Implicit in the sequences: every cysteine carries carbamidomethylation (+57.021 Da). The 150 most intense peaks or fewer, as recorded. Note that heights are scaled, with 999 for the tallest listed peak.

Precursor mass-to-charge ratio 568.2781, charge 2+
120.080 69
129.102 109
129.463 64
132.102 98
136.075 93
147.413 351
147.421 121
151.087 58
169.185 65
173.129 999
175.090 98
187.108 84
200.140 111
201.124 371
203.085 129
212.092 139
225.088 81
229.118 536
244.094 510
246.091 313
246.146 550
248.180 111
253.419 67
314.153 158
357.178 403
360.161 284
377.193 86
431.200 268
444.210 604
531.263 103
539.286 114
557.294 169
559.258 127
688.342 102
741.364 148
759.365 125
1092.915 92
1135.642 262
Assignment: SIQDIMAMNI, near certain, 99%
Modified residues: none
Theoretical neutral mass: 1134.5413 Da
Mass error: +0.3 ppm
Organism: Trichoplusia ni
Observed mass: 1134.542 Da
Ions assigned:
132.102 → y1+
246.146 → y2+
201.124 → b2+
444.210 → b4+
557.294 → b5+
688.342 → b6+
759.365 → b7+
229.118 → y2-NH3+
360.161 → y3-NH3+
431.200 → y4-NH3+
539.286 → b5-H2O+
741.364 → b7-H2O+
173.129 → a2+
175.090 → MA-CO internal
203.085 → MA internal
244.094 → QD internal
246.091 → MN internal
357.178 → IQD internal

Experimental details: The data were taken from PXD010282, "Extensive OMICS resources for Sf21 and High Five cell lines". Organisms in this study: Spodoptera frugiperda and Trichoplusia ni. Conditions of this sample: strain: High Five; material: cells; extract: tryptic peptides, high pH reversed-phase prefractionated; method: MaxQuant Andromeda peak list, HCD FTMS. The digestion used trypsin. Fragment m/z values are singly charged equivalents where a charge could be assigned, and as recorded otherwise.